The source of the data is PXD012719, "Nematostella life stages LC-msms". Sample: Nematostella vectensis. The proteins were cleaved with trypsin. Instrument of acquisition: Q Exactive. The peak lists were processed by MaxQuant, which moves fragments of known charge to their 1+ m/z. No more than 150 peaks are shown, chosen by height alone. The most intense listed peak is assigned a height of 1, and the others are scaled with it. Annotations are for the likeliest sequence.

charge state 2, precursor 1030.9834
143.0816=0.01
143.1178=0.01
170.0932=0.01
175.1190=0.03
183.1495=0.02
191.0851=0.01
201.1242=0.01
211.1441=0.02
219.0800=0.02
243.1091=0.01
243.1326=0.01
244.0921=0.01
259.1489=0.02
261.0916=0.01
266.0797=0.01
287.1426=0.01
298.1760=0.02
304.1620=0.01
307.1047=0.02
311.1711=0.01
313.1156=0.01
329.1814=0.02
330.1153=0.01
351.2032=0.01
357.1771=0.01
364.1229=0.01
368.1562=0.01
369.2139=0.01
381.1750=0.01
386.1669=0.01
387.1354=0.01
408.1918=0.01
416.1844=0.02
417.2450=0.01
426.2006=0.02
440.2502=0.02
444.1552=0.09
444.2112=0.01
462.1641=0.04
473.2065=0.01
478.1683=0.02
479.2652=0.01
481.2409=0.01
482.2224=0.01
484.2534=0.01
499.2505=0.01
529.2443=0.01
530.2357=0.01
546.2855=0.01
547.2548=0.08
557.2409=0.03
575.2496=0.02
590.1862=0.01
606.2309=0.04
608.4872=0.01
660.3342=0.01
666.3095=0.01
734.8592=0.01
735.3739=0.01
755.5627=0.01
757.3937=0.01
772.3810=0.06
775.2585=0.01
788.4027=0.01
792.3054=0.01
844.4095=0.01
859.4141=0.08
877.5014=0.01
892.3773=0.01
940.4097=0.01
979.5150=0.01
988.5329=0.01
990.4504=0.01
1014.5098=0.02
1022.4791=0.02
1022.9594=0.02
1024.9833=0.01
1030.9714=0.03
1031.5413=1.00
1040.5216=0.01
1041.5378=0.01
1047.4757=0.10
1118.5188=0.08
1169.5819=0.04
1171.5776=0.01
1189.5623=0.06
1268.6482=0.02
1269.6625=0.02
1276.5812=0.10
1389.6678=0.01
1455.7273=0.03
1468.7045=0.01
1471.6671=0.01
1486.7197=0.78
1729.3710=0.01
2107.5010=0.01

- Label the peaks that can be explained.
  175.1190 is y1, 304.1620 is y2, 417.2450 is y3, 546.2855 is y4, 772.3810 is y6, 859.4141 is y7, 990.4504 is y8, 1047.4757 is y9, 1118.5188 is y10, 1189.5623 is y11, 1276.5812 is y12, 1389.6678 is y13, 1486.7197 is y14, 219.0800 is b2, 462.1641 is b5, 575.2496 is b6, 1468.7045 is y14-H2O, 734.8592 is y14-H2O++, 330.1153 is b3-H2O, 387.1354 is b4-H2O, 444.1552 is b5-H2O, 557.2409 is b6-H2O, 191.0851 is a2, 547.2548 is a6, 1022.4791 is precursor-NH3++, 143.0816 is internal AA, 183.1495 is internal IP-CO, 201.1242 is internal LS, 211.1441 is internal IP, 243.1326 is internal EI, 244.0921 is internal EGG, 261.0916 is internal ME, 298.1760 is internal PLS, 357.1771 is internal EGGI, 369.2139 is internal PLSA, 440.2502 is internal PLSAA

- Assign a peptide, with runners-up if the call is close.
  SMEGGIPLSAAGMSPEEIER
Confidence in the match: 0.99
Also possible: none in contention

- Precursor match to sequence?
  m/z (calc) = 1030.9850; error = -1.5 ppm.

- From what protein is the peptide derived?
  Kinesin-like protein 6 (NEMVEDRAFT_v1g245960, A7SL10), residues 384 to 403.

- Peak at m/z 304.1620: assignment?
  Ion y2 is the peak at m/z 304.1620: the last 2 residues (ER), charge 1+.